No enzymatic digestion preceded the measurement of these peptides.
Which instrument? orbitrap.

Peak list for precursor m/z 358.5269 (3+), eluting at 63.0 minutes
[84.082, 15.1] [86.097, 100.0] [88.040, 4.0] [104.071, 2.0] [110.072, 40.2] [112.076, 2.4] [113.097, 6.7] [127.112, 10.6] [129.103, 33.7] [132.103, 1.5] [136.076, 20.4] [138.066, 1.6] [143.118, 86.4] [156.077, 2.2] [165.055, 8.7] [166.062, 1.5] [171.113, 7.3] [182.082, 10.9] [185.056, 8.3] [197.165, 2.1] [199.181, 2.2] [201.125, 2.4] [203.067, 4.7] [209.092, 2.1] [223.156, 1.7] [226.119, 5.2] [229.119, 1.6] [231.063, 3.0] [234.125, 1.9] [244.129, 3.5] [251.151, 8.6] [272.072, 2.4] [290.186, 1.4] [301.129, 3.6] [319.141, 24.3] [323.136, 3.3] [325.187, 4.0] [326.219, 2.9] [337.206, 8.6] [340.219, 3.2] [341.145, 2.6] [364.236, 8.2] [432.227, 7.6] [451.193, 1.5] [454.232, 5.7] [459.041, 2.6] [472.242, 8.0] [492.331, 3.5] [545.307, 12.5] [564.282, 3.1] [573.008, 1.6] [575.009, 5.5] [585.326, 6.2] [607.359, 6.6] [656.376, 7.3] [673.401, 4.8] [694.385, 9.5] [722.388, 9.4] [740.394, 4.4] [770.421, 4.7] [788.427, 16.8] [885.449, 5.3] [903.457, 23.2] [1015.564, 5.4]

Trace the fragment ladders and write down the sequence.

The precursor ion (m/z 358.5269, charge 3+) has a neutral mass of 1072.559 Da.

y ions read from the C-terminal end; the starting point is water plus a proton (19.018):
y1 182.082: +163.064 = Y
y2 319.141: +137.059 = H
y3 432.227: +113.086 = L/I
y4 545.307: +113.080 = L/I
y5 673.401: +128.094 = K
y6 788.427: +115.026 = D
y7 903.457: +115.030 = D
Subtract the last y ion from the whole peptide (MH+): 170.11 = a mass that would fit A + V, or G + L/I

What the steps support is {170.11}DDKLLHY; they leave the rest open. L is written for L/I.

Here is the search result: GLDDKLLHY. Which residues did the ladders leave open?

GL accounts for the 170.11 gap (calc. 170.106).
Calculated mass 1072.555 Da; observed 1072.559 Da.

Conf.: 99%
Fragment ions: K-NH3 immonium = 84.082, L/I immonium = 86.097, D immonium = 88.040, H immonium = 110.072, Y immonium = 136.076, a2 = 143.118, b2 = 171.113, y1 = 182.082, int. LD-CO = 201.125, int. DD-CO = 203.067, int. LH-CO = 223.156, int. LD = 229.119, int. DD = 231.063, int. DK = 244.129, int. LH = 251.151, y2-H2O = 301.129, y2 = 319.141, y5 2+ = 337.206, int. LLH = 364.236, y3 = 432.227, int. LDDK = 472.242, int. KLLH = 492.331, y4 = 545.307, y5-NH3 = 656.376, y5 = 673.401, y6-H2O = 770.421, y6 = 788.427, y7-H2O = 885.449, y7 = 903.457